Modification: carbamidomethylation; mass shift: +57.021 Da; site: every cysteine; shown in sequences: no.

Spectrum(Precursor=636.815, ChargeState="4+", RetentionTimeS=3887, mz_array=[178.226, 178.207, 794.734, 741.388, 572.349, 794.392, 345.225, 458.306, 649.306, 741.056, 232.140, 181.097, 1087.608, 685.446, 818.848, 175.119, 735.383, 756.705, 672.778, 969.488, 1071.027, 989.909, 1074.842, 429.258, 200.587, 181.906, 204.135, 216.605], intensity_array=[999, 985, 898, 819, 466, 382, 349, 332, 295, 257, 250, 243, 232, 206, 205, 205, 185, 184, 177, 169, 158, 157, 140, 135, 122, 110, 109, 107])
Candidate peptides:
* YCQRPCDNLHLCK[GG]LNLLGR: 99%
Modifications: a diglycine remnant of ubiquitin on K13
Formula: C106H174N36O31S3
Intensity explained: 32%
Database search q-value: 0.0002
Source protein: Zinc finger CCCH-type antiviral protein 1 (ZC3HAV1, Q7Z2W4)
Protein positions: 77-95
Order not shown by the fragments: Q3-H10, C12-K13
Annotated peaks:
ion	m/z
y1	175.119
y2	232.140
y3	345.225
y4	458.306
y5	572.349
b10^2+	672.778
y6	685.446
y17^3+	741.056
y18^3+	794.392
y8	1087.608

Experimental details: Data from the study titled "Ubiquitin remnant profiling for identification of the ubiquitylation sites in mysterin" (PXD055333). The biological source of the sample is Homo sapiens. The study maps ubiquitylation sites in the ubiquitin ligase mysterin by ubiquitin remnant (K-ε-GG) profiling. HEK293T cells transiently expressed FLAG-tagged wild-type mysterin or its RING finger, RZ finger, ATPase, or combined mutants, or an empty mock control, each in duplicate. The sample: strain: HEK293T; material: cells; genotype: mysterin RING finger and RZ finger mutant (H4014N/H4509A) overexpression; extract: K-ε-GG ubiquitin remnant peptide enrichment. The digesting enzyme was trypsin. Precursors were fragmented using HCD; instrument: Orbitrap Fusion Lumos.